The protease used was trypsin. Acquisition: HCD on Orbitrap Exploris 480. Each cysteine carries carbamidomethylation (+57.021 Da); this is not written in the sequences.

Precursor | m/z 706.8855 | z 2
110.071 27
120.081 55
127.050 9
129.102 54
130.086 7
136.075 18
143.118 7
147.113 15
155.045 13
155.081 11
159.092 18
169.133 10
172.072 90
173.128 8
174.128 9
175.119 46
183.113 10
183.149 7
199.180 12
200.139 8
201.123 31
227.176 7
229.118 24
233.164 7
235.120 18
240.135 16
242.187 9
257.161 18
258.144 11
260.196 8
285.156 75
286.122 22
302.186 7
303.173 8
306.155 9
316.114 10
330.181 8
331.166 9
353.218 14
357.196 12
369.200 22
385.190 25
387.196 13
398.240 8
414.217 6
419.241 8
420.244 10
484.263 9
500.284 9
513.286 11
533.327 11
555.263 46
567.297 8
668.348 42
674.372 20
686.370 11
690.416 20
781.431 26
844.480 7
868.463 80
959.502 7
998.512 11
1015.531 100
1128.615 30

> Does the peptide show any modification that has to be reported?
The answer is no.

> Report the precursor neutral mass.
1411.756 Da [(m/z − 1.00728) × 2].

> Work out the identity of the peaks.
1015.531 is y9; 172.072 is b2; 868.463 is y8; 285.156 is b3; 120.081 is Imm-F; 555.263 is y5; 175.119 is y1; 668.348 is y6; 201.123 is internal SL; 1128.615 is y10; 110.071 is Imm-H; 781.431 is y7; 369.200 is y3; 257.161 is a3; 155.045 is b2-NH3; 199.180 is internal LL-CO; 998.512 is y9-NH3; 183.113 is internal SL-H2O; 173.128 is internal SL-CO; 398.240 is b4; 227.176 is internal LL

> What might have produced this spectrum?
GNLLFSLIGEGHR (confidence 0.99)

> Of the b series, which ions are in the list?
b2, b3 and b4.

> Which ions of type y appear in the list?
y1, y3, y5, y6, y7, y8, y9 and y10.